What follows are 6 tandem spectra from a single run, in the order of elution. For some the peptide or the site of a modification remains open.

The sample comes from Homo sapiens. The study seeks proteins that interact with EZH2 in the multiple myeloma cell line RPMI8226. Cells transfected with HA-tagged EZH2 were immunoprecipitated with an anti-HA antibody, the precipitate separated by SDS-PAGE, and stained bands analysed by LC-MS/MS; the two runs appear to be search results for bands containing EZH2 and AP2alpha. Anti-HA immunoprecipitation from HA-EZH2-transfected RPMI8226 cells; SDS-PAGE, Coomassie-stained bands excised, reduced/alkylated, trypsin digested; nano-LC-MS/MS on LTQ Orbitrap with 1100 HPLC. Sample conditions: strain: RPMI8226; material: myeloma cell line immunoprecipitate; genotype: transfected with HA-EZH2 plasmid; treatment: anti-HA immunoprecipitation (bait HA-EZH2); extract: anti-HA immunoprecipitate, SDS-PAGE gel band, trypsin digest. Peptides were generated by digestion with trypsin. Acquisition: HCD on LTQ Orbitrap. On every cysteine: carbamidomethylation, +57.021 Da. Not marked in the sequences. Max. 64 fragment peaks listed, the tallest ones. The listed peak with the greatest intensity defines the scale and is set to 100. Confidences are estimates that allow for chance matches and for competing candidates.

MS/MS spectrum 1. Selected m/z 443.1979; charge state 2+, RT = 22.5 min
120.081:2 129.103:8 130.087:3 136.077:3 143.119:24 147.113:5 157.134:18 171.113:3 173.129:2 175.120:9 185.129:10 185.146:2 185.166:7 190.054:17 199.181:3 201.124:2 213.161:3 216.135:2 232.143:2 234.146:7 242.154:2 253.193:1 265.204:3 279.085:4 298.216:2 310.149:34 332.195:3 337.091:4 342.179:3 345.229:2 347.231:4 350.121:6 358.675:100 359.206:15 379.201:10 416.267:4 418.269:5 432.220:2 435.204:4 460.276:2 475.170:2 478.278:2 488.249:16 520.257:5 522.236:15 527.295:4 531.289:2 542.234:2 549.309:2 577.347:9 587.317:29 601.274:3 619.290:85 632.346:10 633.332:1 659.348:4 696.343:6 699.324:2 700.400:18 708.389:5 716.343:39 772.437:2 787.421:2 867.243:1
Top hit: (ac)-M(ox)M(ox)MALSK
Confidence in the match: good, 90%
Molecular formula: C35H64N8O12S3 | Intensity explained: 12% | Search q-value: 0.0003 | Taxon: Homo sapiens
Interpreted peaks:
mz,ion
129.103,y1-H2O
130.087,y1-NH3
147.113,y1
190.054,b1
201.124,y4-NH3^2+
216.135,y2-H2O
234.146,y2
337.091,b2
347.231,y3
418.269,y4
475.170,b4-CH4SO
549.309,y5
632.346,y6-CH4SO
696.343,y6
Further peaks fit a co-eluting peptide: GLPPSMER [z=2] - b2 171.113, y1 175.120, y3 435.204, y4 522.236, y5 619.290, y6 716.343

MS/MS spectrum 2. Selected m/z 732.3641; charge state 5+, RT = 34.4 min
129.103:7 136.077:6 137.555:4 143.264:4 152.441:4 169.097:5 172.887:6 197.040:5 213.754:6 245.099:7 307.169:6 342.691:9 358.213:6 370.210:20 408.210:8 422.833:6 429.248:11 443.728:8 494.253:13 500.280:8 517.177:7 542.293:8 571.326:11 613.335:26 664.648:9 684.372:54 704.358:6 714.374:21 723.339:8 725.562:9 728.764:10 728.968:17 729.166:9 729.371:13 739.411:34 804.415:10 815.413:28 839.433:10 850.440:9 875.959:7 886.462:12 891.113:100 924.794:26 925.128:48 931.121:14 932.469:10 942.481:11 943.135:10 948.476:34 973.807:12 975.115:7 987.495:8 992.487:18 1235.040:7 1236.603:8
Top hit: KAEAAAAAMATPARPGEAEDAAERPLQDEPAAAAGPGK
Confidence in the match: good, 90%
Molecular formula: C153H249N47O55S | Intensity explained: 73% | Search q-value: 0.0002 | Taxon: Homo sapiens
Interpreted peaks:
mz,ion
129.103,y1-H2O
169.097,int PA
307.169,b7^2+
342.691,b8^2+
358.213,y4
370.210,y9^2+
408.210,b9^2+
429.248,y5
443.728,b10^2+
494.253,b11^2+
500.280,y6
542.293,b6
571.326,y7
613.335,b7
684.372,b8
728.764,precursor-H2O^5+
728.968,precursor-NH3^5+
729.166,precursor-NH3^5+ isotope
729.371,precursor-NH3^5+ 2nd isotope
739.411,y9
815.413,b9
839.433,y17^2+
850.440,y10-H2O
891.113,y27^3+
924.794,y28^3+
925.128,y28^3+ isotope
932.469,y19^2+
948.476,y29^3+
973.807,b29^3+
987.495,b11

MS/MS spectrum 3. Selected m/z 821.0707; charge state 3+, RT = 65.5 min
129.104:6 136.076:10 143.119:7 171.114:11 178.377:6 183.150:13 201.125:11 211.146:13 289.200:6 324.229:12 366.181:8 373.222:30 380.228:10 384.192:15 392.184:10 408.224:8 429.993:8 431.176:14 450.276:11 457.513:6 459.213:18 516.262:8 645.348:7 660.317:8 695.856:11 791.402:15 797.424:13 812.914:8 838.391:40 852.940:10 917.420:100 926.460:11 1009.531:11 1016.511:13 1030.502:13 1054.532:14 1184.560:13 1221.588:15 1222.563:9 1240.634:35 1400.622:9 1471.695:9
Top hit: MGNQPPGGVPGTQPLLPNSMDPTR
Confidence in the match: good, 90%
Molecular formula: C104H169N31O34S2 | Intensity explained: 55% | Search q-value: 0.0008 | Taxon: Homo sapiens
Interpreted peaks:
mz,ion
183.150,int PL-CO
211.146,int PL
324.229,int PLL
373.222,y3
384.192,int PGTQ
408.224,int PPGGV
431.176,b4
459.213,y8^2+
838.391,b9
852.940,y16-H2O^2+
917.420,y8
1030.502,y9
1221.588,b13
1240.634,y11

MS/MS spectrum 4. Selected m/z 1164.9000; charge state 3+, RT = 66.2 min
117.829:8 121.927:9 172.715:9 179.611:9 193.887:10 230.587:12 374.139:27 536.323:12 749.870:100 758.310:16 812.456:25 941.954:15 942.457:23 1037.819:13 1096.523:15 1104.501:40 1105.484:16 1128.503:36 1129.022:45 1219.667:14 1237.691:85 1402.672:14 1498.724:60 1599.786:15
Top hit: LQALKEEPQTVPEM(ox)PGETPPLSPIDMESQER
Confidence in the match: tentative, 60%
Interpreted peaks:
mz,ion
374.139,int PEM(ox)
749.870,y13^2+
812.456,b7
941.954,y17^2+
942.457,y17^2+ isotope
1096.523,y20-CH4SO^2+
1104.501,y9
1128.503,y20^2+
1219.667,b11-H2O
1237.691,b11
1498.724,y13
1599.786,y14

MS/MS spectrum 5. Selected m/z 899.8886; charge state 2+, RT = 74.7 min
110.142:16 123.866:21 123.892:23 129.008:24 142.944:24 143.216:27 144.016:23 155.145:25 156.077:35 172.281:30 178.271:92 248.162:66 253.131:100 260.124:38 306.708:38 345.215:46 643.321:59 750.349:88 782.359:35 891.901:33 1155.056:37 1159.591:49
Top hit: no peptide assigned

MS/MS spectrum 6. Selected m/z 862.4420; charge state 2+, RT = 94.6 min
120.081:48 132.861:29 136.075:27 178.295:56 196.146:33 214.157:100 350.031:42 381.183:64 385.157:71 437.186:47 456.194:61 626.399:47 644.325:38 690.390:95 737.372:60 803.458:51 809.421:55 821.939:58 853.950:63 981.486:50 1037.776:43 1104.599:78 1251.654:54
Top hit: QICAFSDVLPVLSM(ox)K
Confidence in the match: good, 90%
Molecular formula: C76H126N18O23S2 | Intensity explained: 49% | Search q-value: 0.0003 | Taxon: Homo sapiens
Interpreted peaks:
mz,ion
120.081,imm F
214.157,a2
381.183,y3
385.157,b3-NH3
456.194,b4-NH3
690.390,y6
803.458,y7
1104.599,y10
1251.654,y11